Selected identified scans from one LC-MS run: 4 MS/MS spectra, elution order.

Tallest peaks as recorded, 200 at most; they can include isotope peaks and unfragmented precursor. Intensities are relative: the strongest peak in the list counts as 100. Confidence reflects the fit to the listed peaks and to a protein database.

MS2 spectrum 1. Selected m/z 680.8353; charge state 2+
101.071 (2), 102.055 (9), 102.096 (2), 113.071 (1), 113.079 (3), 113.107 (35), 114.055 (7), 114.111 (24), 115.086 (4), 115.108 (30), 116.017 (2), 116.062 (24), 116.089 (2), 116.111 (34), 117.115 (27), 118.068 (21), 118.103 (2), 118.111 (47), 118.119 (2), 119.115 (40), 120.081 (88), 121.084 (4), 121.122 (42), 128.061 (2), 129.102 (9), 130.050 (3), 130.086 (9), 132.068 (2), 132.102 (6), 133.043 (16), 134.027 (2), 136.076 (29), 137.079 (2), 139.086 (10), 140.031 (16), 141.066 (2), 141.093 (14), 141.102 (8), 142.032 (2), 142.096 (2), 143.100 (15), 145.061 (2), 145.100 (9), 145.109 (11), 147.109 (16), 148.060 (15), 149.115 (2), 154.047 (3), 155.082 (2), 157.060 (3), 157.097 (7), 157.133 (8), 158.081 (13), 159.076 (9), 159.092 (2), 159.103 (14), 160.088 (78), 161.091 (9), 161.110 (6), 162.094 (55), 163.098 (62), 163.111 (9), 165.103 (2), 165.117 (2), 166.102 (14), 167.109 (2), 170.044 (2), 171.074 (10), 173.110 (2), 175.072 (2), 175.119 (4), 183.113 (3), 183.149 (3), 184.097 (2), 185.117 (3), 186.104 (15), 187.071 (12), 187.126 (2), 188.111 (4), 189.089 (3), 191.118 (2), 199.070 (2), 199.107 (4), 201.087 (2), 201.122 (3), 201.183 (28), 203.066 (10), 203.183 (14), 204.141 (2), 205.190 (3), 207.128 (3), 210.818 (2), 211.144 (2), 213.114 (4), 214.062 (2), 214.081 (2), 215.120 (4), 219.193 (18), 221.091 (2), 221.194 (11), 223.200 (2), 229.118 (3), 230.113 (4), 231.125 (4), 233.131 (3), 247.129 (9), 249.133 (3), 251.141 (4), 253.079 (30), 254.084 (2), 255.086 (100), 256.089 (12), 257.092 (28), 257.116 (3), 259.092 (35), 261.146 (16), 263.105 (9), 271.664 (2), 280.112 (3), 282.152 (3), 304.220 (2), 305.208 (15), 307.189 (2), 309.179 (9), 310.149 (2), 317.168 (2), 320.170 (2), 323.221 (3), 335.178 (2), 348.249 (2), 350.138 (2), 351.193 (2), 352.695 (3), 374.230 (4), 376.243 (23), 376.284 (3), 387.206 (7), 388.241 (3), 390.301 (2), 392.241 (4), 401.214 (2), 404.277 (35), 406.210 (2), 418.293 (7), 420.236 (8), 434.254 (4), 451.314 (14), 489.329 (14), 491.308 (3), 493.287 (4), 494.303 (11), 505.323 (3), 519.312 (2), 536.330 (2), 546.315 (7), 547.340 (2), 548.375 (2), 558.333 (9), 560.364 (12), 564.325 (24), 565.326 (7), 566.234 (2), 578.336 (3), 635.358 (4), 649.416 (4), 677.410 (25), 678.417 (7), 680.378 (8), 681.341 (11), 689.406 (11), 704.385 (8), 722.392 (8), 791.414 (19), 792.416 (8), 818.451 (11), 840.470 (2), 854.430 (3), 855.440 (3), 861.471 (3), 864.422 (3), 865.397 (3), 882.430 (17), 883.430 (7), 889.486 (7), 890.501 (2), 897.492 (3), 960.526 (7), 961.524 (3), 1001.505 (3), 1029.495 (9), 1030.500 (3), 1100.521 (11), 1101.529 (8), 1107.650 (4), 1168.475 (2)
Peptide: (itraq8)-VSSGSC(cam)FALE
ID confidence: 0.90
Identified fragments: [(102.055, "imm. E"), (113.107, "tag reporter"), (114.111, "tag reporter"), (115.108, "tag reporter"), (116.111, "tag reporter"), (117.115, "tag reporter"), (118.103, "tag reporter"), (118.111, "tag reporter"), (118.119, "tag reporter"), (119.115, "tag reporter"), (121.122, "tag reporter"), (130.050, "y1-H2O"), (133.043, "imm. C(cam)"), (148.060, "y1"), (261.146, "y2"), (305.208, "tag ion"), (376.284, "a1"), (404.277, "b1"), (491.308, "b2"), (578.336, "b3"), (635.358, "b4"), (704.385, "b5-H2O"), (722.392, "b5"), (854.430, "a6"), (855.440, "a6 isotope"), (864.422, "b6-H2O"), (882.430, "b6"), (883.430, "b6 isotope"), (1029.495, "b7"), (1030.500, "b7 isotope"), (1100.521, "b8"), (1101.529, "b8 isotope")]

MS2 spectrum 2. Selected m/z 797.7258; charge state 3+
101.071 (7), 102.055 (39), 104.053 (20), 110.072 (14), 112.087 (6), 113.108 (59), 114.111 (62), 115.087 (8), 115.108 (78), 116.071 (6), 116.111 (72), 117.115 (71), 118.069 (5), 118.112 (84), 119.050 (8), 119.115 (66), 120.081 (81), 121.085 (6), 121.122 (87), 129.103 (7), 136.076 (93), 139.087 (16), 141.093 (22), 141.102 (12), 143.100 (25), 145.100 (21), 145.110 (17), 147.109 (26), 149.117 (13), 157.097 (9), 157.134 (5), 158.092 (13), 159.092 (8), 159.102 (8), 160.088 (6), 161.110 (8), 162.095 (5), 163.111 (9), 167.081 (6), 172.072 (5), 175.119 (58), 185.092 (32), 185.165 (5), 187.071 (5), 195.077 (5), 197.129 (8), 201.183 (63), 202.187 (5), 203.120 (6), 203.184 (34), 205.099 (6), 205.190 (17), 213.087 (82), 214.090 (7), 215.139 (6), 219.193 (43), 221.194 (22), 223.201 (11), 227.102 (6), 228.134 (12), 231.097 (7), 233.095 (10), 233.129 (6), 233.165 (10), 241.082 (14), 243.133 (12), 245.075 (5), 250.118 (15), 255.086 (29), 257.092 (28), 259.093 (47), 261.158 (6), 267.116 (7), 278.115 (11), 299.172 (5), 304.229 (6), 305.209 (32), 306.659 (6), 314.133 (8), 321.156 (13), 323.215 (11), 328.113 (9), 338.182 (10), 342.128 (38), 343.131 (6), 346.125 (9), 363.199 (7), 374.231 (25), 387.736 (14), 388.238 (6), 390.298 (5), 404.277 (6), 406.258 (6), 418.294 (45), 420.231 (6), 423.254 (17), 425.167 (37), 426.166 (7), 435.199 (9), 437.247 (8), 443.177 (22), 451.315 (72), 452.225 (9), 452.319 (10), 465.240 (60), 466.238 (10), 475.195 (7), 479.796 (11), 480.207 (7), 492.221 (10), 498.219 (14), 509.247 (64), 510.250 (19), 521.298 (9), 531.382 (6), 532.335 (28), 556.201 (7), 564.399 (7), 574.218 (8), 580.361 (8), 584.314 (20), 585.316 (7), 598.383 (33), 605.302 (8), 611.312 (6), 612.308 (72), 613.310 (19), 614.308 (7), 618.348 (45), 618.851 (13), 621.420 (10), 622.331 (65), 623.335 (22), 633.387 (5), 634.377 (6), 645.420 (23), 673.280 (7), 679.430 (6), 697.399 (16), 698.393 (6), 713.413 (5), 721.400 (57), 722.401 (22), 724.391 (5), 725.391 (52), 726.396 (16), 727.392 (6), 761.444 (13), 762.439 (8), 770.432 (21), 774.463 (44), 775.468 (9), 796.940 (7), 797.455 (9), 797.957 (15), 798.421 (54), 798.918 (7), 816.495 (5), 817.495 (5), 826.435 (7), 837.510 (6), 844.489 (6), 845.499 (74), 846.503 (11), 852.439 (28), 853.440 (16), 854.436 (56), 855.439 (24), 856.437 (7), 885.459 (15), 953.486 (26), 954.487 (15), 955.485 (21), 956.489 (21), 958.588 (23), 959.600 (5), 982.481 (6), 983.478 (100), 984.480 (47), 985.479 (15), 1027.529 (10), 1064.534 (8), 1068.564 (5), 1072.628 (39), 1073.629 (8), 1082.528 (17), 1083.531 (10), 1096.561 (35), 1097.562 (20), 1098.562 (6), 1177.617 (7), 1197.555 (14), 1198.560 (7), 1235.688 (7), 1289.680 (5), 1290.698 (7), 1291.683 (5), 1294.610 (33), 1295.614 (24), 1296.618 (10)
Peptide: (itraq8)-C(cam)FIEEIPDETMVIGNYR at M+1
ID confidence: 0.99
Identified fragments: [(102.055, "imm. E"), (104.053, "imm. M"), (112.087, "imm. R-NH3"), (113.108, "tag reporter"), (114.111, "tag reporter"), (115.108, "tag reporter"), (116.111, "tag reporter"), (117.115, "tag reporter"), (118.112, "tag reporter"), (119.115, "tag reporter"), (121.122, "tag reporter"), (136.076, "imm. Y"), (158.092, "y1-NH3"), (175.119, "y1"), (321.156, "y2-NH3"), (328.113, "internal-DET-H2O"), (338.182, "y2"), (342.128, "internal-PDE"), (343.131, "internal-PDE isotope"), (346.125, "internal-DET"), (435.199, "y3-NH3"), (437.247, "a1"), (443.177, "internal-PDET"), (452.225, "y3"), (465.240, "b1"), (466.238, "b1 isotope"), (492.221, "y4-NH3"), (509.247, "y4"), (510.250, "y4 isotope"), (574.218, "internal-PDETM"), (584.314, "a2"), (585.316, "a2 isotope"), (605.302, "y5-NH3"), (612.308, "b2"), (613.310, "b2 isotope"), (614.308, "b2 2nd isotope"), (622.331, "y5"), (623.335, "y5 isotope"), (673.280, "internal-PDETMV"), (697.399, "a3"), (721.400, "y6"), (722.401, "y6 isotope"), (725.391, "b3"), (726.396, "b3 isotope"), (852.439, "y7"), (853.440, "y7 isotope"), (854.436, "b4"), (855.439, "b4 isotope"), (856.437, "b4 2nd isotope"), (953.486, "y8"), (954.487, "y8 isotope"), (955.485, "a5"), (956.489, "a5 isotope"), (983.478, "b5"), (984.480, "b5 isotope"), (985.479, "b5 2nd isotope"), (1068.564, "a6"), (1082.528, "y9"), (1083.531, "y9 isotope"), (1096.561, "b6"), (1097.562, "b6 isotope"), (1098.562, "b6 2nd isotope"), (1197.555, "y10"), (1198.560, "y10 isotope"), (1294.610, "y11"), (1295.614, "y11 isotope"), (1296.618, "y11 2nd isotope")]

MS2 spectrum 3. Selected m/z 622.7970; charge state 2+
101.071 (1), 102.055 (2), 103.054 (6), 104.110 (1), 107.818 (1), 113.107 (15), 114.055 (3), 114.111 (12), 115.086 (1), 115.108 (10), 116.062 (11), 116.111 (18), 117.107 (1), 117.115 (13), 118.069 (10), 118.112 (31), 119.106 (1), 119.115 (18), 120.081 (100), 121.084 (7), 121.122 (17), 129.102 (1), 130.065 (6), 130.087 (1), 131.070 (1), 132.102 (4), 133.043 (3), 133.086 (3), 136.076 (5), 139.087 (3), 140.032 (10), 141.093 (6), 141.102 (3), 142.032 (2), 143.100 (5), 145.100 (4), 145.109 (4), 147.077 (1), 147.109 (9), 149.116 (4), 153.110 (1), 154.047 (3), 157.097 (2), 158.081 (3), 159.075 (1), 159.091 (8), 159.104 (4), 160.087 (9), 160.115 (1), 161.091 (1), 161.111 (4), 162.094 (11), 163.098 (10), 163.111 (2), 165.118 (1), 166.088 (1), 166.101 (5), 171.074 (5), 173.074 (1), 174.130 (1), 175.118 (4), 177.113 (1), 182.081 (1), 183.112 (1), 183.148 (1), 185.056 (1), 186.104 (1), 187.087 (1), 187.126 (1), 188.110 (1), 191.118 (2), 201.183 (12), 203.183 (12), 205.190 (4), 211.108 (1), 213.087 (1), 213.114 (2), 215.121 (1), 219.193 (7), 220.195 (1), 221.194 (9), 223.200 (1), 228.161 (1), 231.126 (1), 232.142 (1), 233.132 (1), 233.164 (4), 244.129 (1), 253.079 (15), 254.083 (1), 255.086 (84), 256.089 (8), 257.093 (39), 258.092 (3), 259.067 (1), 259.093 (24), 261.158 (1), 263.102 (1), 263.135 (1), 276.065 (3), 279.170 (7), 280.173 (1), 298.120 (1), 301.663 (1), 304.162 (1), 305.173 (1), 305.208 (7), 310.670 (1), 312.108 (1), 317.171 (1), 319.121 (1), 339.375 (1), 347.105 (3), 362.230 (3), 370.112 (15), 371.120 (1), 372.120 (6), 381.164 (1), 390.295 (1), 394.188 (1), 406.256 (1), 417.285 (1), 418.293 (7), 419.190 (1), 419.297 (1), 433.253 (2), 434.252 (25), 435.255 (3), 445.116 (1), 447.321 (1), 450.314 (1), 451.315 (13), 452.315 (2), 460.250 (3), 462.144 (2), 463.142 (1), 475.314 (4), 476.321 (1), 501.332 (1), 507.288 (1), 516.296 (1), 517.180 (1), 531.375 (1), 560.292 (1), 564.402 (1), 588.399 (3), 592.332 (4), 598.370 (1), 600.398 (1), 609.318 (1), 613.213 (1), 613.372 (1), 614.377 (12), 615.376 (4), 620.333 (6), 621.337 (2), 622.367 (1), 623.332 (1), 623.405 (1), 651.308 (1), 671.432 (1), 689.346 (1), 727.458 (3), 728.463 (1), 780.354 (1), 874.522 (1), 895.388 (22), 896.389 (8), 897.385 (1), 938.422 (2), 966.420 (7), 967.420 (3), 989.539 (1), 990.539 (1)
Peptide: (itraq8)-EWC(cam)DAFL
ID confidence: 0.98
Identified fragments: [(102.055, "imm. E"), (113.107, "tag reporter"), (114.111, "tag reporter"), (115.108, "tag reporter"), (116.111, "tag reporter"), (117.107, "tag reporter"), (117.115, "tag reporter"), (118.112, "tag reporter"), (119.106, "tag reporter"), (119.115, "tag reporter"), (121.122, "tag reporter"), (132.102, "y1"), (133.043, "imm. C(cam)"), (159.091, "imm. W"), (261.158, "y2-H2O"), (279.170, "y2"), (280.173, "y2 isotope"), (406.256, "a1"), (434.252, "b1"), (435.255, "b1 isotope"), (592.332, "a2"), (620.333, "b2"), (621.337, "b2 isotope"), (780.354, "b3"), (895.388, "b4"), (896.389, "b4 isotope"), (897.385, "b4 2nd isotope"), (966.420, "b5"), (967.420, "b5 isotope")]

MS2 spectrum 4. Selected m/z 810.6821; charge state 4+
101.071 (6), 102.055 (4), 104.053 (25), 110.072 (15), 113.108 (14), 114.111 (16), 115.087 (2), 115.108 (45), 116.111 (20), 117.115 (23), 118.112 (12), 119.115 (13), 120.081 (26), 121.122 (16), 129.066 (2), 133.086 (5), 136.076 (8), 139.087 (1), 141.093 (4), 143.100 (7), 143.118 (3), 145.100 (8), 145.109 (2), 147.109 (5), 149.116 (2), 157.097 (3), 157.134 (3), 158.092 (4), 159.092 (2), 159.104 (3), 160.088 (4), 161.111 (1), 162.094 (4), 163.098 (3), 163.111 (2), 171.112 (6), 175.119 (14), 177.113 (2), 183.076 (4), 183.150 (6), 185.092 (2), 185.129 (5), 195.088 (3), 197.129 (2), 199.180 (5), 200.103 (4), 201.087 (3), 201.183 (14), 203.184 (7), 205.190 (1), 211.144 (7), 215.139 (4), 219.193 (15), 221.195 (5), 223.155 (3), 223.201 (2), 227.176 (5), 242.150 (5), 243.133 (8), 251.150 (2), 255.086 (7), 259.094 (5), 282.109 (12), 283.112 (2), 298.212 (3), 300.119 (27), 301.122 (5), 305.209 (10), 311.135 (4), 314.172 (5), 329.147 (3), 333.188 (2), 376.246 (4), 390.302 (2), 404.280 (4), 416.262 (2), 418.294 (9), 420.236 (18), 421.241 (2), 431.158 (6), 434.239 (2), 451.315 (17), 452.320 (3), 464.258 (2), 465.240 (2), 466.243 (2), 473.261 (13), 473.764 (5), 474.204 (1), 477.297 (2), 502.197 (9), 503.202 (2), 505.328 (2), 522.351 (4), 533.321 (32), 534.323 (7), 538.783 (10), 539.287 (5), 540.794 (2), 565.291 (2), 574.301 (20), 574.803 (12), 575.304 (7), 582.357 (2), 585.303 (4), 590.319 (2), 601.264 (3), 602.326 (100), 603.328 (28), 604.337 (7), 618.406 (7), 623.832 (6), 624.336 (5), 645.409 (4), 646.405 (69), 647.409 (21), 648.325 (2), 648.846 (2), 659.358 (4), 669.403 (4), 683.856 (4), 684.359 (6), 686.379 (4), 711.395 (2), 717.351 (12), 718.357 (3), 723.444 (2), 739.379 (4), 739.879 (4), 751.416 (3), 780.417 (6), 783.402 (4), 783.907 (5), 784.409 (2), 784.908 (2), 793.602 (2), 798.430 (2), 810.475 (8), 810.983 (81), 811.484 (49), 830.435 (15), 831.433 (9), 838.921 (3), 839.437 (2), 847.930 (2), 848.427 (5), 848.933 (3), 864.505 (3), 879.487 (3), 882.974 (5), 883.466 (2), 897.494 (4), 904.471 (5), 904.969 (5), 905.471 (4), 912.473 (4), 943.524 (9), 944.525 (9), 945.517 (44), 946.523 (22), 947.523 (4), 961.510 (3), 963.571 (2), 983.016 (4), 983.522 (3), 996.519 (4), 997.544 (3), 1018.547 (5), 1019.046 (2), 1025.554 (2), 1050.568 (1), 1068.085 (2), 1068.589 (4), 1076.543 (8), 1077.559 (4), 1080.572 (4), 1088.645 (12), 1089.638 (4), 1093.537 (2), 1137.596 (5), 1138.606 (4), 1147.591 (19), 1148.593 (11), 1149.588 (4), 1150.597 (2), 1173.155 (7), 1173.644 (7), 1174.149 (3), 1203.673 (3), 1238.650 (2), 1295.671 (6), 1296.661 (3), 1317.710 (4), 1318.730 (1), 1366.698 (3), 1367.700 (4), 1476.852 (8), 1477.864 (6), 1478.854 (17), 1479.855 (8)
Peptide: (itraq8)-DLLPSDMAVALLEAQAGTGHIIDPATSAR at M+2
ID confidence: 0.99
Identified fragments: [(101.071, "imm. Q"), (102.055, "imm. E"), (104.053, "imm. M"), (110.072, "imm. H"), (113.108, "tag reporter"), (114.111, "tag reporter"), (115.108, "tag reporter"), (116.111, "tag reporter"), (117.115, "tag reporter"), (118.112, "tag reporter"), (119.115, "tag reporter"), (121.122, "tag reporter"), (129.066, "internal-AG"), (143.118, "internal-AV-CO"), (157.097, "internal-PS-CO"), (157.134, "internal-AL-CO"), (158.092, "y1-NH3"), (171.112, "internal-AV"), (175.119, "y1"), (183.076, "internal-EA-H2O"), (183.150, "internal-LP-CO"), (185.092, "internal-PS"), (185.129, "internal-AL"), (195.088, "internal-GH"), (199.180, "internal-LL-CO"), (200.103, "internal-AQ"), (201.087, "internal-EA"), (211.144, "internal-LP"), (215.139, "internal-LE-CO"), (223.155, "internal-HI-CO"), (227.176, "internal-LL"), (242.150, "internal-AVA"), (243.133, "internal-LE"), (251.150, "internal-HI"), (282.109, "internal-PSD-H2O"), (283.112, "internal-PSD-H2O isotope"), (298.212, "internal-ALL"), (300.119, "internal-PSD"), (301.122, "internal-PSD isotope"), (305.209, "tag ion"), (311.135, "internal-EAQ-H2O"), (314.172, "internal-LEA"), (329.147, "internal-EAQ"), (333.188, "y3"), (420.236, "b1"), (421.241, "b1 isotope"), (431.158, "internal-PSDM"), (434.239, "y4"), (502.197, "internal-PSDMA"), (503.202, "internal-PSDMA isotope"), (505.328, "a2"), (533.321, "b2"), (534.323, "b2 isotope"), (540.794, "y10++"), (585.303, "y6-NH3"), (601.264, "internal-PSDMAV"), (602.326, "y6"), (603.328, "y6 isotope"), (618.406, "a3"), (646.405, "b3"), (647.409, "b3 isotope"), (648.325, "y13++"), (683.856, "y14++"), (684.359, "y14++ isotope"), (717.351, "y7"), (718.357, "y7 isotope"), (739.379, "y15-NH3++"), (739.879, "y15-NH3++ isotope"), (783.402, "y16++"), (783.907, "y16++ isotope"), (784.409, "y16++ 2nd isotope"), (784.908, "y16++ 3rd isotope"), (830.435, "y8"), (831.433, "y8 isotope"), (838.921, "y17-H2O++"), (847.930, "y17++"), (848.427, "y17++ isotope"), (848.933, "y17++ 2nd isotope"), (904.471, "y18++"), (904.969, "y18++ isotope"), (905.471, "y18++ 2nd isotope"), (943.524, "y9"), (944.525, "y9 isotope"), (945.517, "b6"), (946.523, "b6 isotope"), (947.523, "b6 2nd isotope"), (996.519, "y20++"), (1076.543, "b7"), (1080.572, "y10"), (1137.596, "y11"), (1138.606, "y11 isotope"), (1147.591, "b8"), (1148.593, "b8 isotope"), (1149.588, "b8 2nd isotope"), (1150.597, "b8 3rd isotope"), (1238.650, "y12"), (1295.671, "y13"), (1317.710, "b10"), (1366.698, "y14"), (1367.700, "y14 isotope")]

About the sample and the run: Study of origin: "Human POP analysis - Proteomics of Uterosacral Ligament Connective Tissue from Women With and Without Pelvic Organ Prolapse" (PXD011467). The material is from Homo sapiens. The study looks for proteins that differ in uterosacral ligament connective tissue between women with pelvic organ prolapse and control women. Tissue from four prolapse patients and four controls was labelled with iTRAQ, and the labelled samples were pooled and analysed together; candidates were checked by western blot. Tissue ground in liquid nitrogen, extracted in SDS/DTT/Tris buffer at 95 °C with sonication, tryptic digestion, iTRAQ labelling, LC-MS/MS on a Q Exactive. Digestion was done with trypsin. The mass spectrometer used for acquisition was Q Exactive.